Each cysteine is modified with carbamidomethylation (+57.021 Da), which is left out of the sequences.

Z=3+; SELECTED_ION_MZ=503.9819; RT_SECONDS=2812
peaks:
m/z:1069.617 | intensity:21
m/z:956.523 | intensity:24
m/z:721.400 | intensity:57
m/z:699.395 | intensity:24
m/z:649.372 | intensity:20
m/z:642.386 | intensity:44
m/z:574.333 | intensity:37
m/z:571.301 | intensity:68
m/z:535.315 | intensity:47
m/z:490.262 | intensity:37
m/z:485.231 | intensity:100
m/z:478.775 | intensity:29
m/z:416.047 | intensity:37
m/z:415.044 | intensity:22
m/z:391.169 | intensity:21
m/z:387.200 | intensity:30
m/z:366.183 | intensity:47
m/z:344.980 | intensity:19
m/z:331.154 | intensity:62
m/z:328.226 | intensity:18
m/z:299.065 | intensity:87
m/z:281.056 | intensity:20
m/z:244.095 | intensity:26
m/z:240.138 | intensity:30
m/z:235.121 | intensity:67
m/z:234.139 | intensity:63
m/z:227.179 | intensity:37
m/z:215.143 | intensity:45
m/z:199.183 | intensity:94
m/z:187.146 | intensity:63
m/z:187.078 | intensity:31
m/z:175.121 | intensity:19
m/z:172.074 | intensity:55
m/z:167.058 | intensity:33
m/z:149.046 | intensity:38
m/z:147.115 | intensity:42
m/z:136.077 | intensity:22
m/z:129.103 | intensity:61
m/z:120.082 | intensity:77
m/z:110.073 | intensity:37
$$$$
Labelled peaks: y1 (175.121) | y5 (571.301) | y6 (699.395) | y9 (956.523) | y9++ (478.775) | y10 (1069.617) | y10++ (535.315) | y12++ (642.386) | b2 (227.179) | b3 (328.226) | a2 (199.183)
Best match: LITILGTVKPNANR, probability 99%
PTMs: none
Molecular formula: C67H120N20O19
Explained intensity: 25%
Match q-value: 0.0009
Species: Homo sapiens
Neutral mass: 1508.924 Da
Residues the ladder does not order: G6-V8, P10-N13

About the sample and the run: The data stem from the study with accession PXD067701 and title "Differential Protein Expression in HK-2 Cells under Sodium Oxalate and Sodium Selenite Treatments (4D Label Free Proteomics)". Species: Homo sapiens. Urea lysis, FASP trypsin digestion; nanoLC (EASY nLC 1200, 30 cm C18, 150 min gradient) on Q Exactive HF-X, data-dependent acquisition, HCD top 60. Conditions of this sample: strain: HK-2; material: cells; treatment: sodium oxalate. Proteins were proteolysed with trypsin. Fragmented using HCD.